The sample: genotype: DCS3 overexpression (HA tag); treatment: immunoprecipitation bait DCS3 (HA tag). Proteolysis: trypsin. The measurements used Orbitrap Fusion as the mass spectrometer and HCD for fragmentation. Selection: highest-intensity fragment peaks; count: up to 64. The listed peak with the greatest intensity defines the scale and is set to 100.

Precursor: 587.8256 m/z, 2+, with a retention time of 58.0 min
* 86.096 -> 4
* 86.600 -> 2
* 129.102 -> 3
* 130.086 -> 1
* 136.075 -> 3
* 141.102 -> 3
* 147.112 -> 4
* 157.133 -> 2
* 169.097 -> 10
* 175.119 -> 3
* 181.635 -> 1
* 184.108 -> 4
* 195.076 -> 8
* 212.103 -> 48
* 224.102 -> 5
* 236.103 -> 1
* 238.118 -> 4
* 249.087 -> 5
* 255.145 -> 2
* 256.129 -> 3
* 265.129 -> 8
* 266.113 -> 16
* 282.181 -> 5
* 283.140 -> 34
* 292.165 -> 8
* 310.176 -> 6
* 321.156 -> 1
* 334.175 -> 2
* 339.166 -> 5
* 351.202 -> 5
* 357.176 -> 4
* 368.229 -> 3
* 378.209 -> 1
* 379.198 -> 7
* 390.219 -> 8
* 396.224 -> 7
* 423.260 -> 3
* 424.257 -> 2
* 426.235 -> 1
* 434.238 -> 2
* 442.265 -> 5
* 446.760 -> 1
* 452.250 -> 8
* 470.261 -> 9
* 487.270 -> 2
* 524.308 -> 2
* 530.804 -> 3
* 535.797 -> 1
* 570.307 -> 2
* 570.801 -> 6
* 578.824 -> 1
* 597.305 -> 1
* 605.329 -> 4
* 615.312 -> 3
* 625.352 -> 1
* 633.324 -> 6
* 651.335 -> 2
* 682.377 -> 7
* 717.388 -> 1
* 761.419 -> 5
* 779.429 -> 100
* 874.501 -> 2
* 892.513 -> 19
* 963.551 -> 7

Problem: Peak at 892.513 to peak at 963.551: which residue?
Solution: Gap of 71.038 observed, consistent with residue mass 71.037 for alanine (A).

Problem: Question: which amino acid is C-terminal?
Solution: Lysine, i.e. K.

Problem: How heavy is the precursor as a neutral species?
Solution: Neutral mass = 2 × (m/z − 1.00728) = 1173.637 Da.

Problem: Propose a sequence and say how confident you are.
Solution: NPALPGTTLYK (prob. 99%)

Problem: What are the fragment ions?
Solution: {"y1": 147.11, "y2": 310.18, "y3": 423.26, "y4": 524.31, "y5": 625.35, "y6": 682.38, "y7": 779.43, "y7++": 390.22, "y8": 892.51, "y8++": 446.76, "y9": 963.55, "y10++": 530.80, "b2": 212.10, "b3": 283.14, "b4": 396.22, "y1-H2O": 129.10, "y1-NH3": 130.09, "y2-H2O": 292.17, "y7-H2O": 761.42, "y8-H2O": 874.50, "b2-NH3": 195.08, "b3-H2O": 265.13, "b3-NH3": 266.11, "b4-H2O": 378.21, "b4-NH3": 379.20, "a2": 184.11, "a3": 255.15, "a4": 368.23, "parent-H2O++": 578.82, "int. PA-CO": 141.10, "int. PA": 169.10, "int. PGT-H2O": 238.12, "int. PGT": 256.13, "int. PAL": 282.18, "int. PGTT": 357.18, "int. PGTTL": 470.26, "int. PGTTLY": 633.32, "immonium L/I": 86.10, "immonium Y": 136.08}

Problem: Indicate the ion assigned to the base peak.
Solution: The ion at m/z 779.429 is y7, corresponding to the last 7 residues (PGTTLYK), charge 1+.

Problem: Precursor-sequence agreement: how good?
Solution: From the calculated m/z, 587.8270, an error of -2.3 ppm follows.